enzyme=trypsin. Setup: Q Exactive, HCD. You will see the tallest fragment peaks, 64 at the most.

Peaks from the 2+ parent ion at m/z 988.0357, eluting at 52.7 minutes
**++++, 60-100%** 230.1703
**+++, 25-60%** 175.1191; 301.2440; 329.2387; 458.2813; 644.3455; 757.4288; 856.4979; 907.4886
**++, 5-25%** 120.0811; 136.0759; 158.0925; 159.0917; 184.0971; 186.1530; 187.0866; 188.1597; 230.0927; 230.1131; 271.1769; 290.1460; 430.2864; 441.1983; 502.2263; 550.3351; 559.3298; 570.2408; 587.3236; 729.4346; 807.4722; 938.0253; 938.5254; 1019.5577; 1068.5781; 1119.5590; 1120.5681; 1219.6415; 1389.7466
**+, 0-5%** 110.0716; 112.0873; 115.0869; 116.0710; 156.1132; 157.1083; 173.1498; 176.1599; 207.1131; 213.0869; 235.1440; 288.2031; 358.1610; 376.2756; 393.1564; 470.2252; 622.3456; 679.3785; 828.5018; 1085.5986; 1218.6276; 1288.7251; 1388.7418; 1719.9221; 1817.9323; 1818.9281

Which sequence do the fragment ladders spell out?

The precursor, m/z 988.0357 with charge state 2+, has neutral mass 1974.057 Da.

The y-ion series, read from the C-terminus, with a start of 19.018 (water plus a proton):
y1 175.1191: +156.1013 = R
y2 288.2031: +113.0840 = L/I
y4 550.3351: +262.1320 = maybe V + Y; order not shown
y5 679.3785: +129.0434 = E
y? 907.4886: +228.1101 = maybe D + L/I, or E + V, or M + P; order not shown
y? 1119.5590: +212.0704 = maybe D + P; order not shown
y? 1218.6276: +99.0686 = V
y? 1388.7418: +170.1142 = maybe A + V, or G + L/I; order not shown
Final y -> MH+: 586.32 = a gap, left open

Here is the b series, read from the N-terminus and starting from a proton (1.007):
b1 329.2387: +328.2314 = V with the terminal +229.16
b2 458.2813: +129.0426 = E
b3 587.3236: +129.0423 = E
b4 644.3455: +57.0219 = G
b5 757.4288: +113.0833 = L/I
b6 856.4979: +99.0691 = V
b8 1068.5781: +212.0802 = maybe D + P; order not shown

Result: (tmt)-VEEGLV[212.0802 Da][228.1101 Da]E[262.1320 Da]LR, incomplete where a mass is shown. Mass does not tell L from I, so L stands for either.

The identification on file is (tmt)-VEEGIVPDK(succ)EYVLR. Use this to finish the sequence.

The gap of 212.0802 is PD, calculated 212.080.
The gap of 228.1101 is K(succ), calculated 228.111.
The gap of 262.1320 is YV, calculated 262.132.
Its calculated mass is 1974.051 Da, and the precursor gives 1974.057.

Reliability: 0.90
Ion assignments: 112.0873 (imm(R-NH3)), 136.0759 (imm(Y)), 157.1083 (y1-H2O), 158.0925 (y1-NH3), 175.1191 (y1), 213.0869 (int(PD)), 230.1703 (whole tag), 271.1769 (y2-NH3), 288.2031 (y2), 301.2440 (a1), 329.2387 (b1), 358.1610 (int(K(succ)E)), 430.2864 (a2), 441.1983 (int(PDK(succ))), 458.2813 (b2), 550.3351 (y4), 559.3298 (a3), 570.2408 (int(PDK(succ)E)), 587.3236 (b3), 644.3455 (b4), 679.3785 (y5), 729.4346 (a5), 757.4288 (b5), 828.5018 (a6), 856.4979 (b6), 907.4886 (y6), 1068.5781 (b8), 1119.5590 (y8), 1120.5681 (y8+i), 1218.6276 (y9), 1219.6415 (y9+i), 1388.7418 (y11)